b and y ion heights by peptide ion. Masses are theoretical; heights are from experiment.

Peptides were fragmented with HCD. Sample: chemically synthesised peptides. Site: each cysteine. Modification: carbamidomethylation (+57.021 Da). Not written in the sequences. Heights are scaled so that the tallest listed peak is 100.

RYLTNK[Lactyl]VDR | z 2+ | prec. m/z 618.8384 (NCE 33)
#1 175.119[100%] "y1"
#2 1062.558[74%] "b8"
#3 1080.568[48%] "y8"
#4 917.505[22%] "y7"
#5 848.462[19%] "b6"
#6 424.735[16%] "b6^2"
#7 804.421[14%] "y6"
#8 947.531[13%] "b7"
#9 648.346[11%] "b5"
#10 589.330[10%] "y4"
#11 290.146[4%] "y2"
#12 433.256[4%] "b3"
#13 703.373[4%] "y5"
#14 389.214[4%] "y3"
#15 320.172[4%] "b2"
#16 534.303[3%] "b4"

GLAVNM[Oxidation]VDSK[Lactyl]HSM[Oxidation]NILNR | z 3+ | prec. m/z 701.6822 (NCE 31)
#1 701.841[100%] "y11^2"
#2 242.150[77%] "b3"
#3 171.113[54%] "b2"
#4 175.119[29%] "y1"
#5 644.327[17%] "y10^2"
#6 515.330[16%] "y4"
#7 751.375[16%] "y12^2"
#8 1000.499[15%] "y8"
#9 881.914[13%] "y14^2"
#10 863.440[13%] "y7"
#11 629.373[12%] "y5"
#12 1402.674[8%] "y11"
#13 402.246[8%] "y3"
#14 552.274[6%] "b10^2"
#15 966.967[6%] "y16^2"
#16 341.218[5%] "b4"
#17 1287.647[5%] "y10"
#18 500.753[4%] "y8^2"
#19 824.893[4%] "y13^2"
#20 1103.540[3%] "b10"
#21 289.162[3%] "y2"
#22 931.448[1%] "y15^2"

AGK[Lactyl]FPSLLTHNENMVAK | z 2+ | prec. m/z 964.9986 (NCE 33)
#1 329.182[100%] "b3"
#2 147.113[20%] "y1"
#3 218.150[14%] "y2"
#4 129.066[11%] "b2"
#5 317.218[7%] "y3"
#6 476.250[7%] "b4"
#7 805.387[6%] "y7"
#8 1043.494[6%] "y9"
#9 448.259[6%] "y4"
#10 942.446[6%] "y8"
#11 1453.747[6%] "y13"